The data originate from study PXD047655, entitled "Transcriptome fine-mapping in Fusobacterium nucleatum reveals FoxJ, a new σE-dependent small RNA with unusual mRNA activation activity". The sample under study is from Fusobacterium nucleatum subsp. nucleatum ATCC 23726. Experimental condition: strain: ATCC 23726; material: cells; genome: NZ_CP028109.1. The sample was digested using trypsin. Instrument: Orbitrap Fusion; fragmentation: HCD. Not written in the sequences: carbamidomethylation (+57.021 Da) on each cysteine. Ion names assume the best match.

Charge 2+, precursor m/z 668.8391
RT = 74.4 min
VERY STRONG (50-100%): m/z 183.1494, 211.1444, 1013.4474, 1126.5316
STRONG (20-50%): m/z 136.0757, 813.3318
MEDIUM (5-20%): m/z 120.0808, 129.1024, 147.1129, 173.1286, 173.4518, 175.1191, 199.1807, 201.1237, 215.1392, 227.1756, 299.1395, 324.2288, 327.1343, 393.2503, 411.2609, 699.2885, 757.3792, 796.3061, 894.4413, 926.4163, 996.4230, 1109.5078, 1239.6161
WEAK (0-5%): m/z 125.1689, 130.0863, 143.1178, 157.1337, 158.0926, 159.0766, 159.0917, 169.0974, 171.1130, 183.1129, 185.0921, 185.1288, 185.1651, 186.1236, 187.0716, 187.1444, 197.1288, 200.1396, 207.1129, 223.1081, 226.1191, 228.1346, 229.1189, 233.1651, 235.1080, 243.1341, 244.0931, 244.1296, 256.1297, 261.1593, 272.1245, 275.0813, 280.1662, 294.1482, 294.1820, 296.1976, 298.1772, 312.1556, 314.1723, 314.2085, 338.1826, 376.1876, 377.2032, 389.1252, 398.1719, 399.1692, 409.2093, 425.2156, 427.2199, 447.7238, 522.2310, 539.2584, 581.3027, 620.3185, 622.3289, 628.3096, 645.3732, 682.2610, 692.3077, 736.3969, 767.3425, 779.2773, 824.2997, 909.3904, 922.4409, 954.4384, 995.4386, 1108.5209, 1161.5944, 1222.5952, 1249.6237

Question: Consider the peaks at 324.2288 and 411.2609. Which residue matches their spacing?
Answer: gap=87.0321; residue=serine (S); residue mass=87.0320

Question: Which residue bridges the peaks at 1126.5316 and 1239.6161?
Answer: The peaks are 113.0845 apart, matching leucine or isoleucine (L/I) with residue mass 113.0841.

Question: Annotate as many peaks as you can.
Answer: y1 +R 175.1191 | y2 +Y 338.1826 | y3 +S 425.2156 | y4 +N 539.2584 | y5 +C 699.2885 | y6 +N 813.3318 | y7 +I 926.4163 | y8 +S 1013.4474 | y9 +I 1126.5316 | y10 +L 1239.6161 | b2 +PL 211.1444 | b3 +I 324.2288 | b4 +S 411.2609 | y1-NH3 158.0926 | y4-NH3 522.2310 | y5-NH3 682.2610 | y6-NH3 796.3061 | y7-NH3 909.3904 | y8-H2O 995.4386 | y8-NH3 996.4230 | y9-H2O 1108.5209 | y9-NH3 1109.5078 | y10-NH3 1222.5952 | b4-H2O 393.2503 | a2 183.1494 | internal IS-CO 173.1286 | internal IS-H2O 183.1129 | internal LI-CO 199.1807 | internal IN-CO 200.1396 | internal IS 201.1237 | internal LI 227.1756 | internal IN 228.1346 | internal NC 275.0813 | internal LIS-H2O 296.1976 | internal LIS 314.2085 | internal NCN 389.1252 | immonium Y 136.0757

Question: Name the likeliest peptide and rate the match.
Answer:
#1 PLISINCNSYR, near certain, 99%

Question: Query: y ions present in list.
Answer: y1, y2, y3, y4, y5, y6, y7, y8, y9 and y10.

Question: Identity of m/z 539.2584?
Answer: m/z 539.2584 represents y4, namely the last 4 residues (NSYR), charge 1+.